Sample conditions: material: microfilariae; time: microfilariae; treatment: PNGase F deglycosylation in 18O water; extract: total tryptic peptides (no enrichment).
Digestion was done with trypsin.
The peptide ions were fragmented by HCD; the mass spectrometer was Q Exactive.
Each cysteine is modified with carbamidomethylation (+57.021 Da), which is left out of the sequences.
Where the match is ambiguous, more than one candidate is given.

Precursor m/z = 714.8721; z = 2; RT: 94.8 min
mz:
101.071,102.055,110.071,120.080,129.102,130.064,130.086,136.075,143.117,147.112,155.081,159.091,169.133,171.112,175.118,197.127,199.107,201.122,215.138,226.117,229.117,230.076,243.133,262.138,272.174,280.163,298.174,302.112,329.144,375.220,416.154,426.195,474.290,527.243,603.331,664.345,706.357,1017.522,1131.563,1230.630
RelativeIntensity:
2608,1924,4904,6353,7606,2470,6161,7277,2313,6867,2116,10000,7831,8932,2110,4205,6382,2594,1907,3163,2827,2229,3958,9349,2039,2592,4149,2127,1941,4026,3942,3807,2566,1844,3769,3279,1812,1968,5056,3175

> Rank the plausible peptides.
#1 TPVNDWIEVIDK, secure, 99%

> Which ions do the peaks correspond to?
* 159.091 = Imm-W
* 262.138 = y2
* 171.112 = a2
* 169.133 = int PV-CO
* 129.102 = y1-H2O
* 147.112 = y1
* 199.107 = b2
* 130.086 = y1-NH3
* 1131.563 = y9
* 197.127 = int PV
* 298.174 = b3
* 375.220 = y3
* 243.133 = int IE
* 416.154 = int NDW
* 426.195 = int PVND
* 603.331 = y5
* 664.345 = y11²⁺
* 1230.630 = y10
* 229.117 = int EV
* 201.122 = int EV-CO
* 280.163 = b3-H2O
* 474.290 = y4
* 230.076 = int ND
* 302.112 = int DW
* 1017.522 = y8
* 329.144 = int VND
* 102.055 = Imm-E
* 215.138 = int IE-CO
* 527.243 = b5
* 706.357 = parent-NH3²⁺

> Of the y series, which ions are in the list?
y1, y2, y3, y4, y5, y8, y9, y10 and y11.

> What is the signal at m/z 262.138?
That peak, m/z 262.138, is y2: the last 2 residues (DK), charge 1+.

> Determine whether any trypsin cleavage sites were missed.
No missed sites.

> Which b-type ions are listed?
b2, b3 and b5.